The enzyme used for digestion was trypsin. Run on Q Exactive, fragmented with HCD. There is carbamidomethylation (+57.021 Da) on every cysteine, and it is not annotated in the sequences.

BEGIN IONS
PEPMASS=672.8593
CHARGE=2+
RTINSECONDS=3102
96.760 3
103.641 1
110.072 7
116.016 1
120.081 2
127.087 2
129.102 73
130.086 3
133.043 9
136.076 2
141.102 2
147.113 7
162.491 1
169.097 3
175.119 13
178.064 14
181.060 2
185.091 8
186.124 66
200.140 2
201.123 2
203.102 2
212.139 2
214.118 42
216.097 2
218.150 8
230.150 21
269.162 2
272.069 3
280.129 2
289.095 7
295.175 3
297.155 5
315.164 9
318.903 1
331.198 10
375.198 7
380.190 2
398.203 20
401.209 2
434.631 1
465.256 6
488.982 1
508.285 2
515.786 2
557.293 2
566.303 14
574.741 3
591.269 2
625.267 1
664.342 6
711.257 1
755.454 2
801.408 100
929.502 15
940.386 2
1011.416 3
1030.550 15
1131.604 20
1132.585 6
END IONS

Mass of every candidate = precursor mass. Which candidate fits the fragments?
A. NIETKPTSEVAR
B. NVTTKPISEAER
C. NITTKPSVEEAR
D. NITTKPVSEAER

Candidate B, NVTTKPISEAER.

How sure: very strong
Interpreted peaks:
175.119  y1
185.091  internal TT-H2O
186.124  a2
201.123  internal VT
203.102  internal TT
212.139  internal TK-H2O
214.118  b2
230.150  internal TK
297.155  b3-H2O
315.164  b3
331.198  internal TTK
375.198  y3
398.203  b4-H2O
401.209  y7²⁺
465.256  y8²⁺
557.293  y10-H2O²⁺
566.303  y10²⁺
591.269  y5
664.342  p-NH3²⁺
801.408  y7
929.502  y8
1030.550  y9
1131.604  y10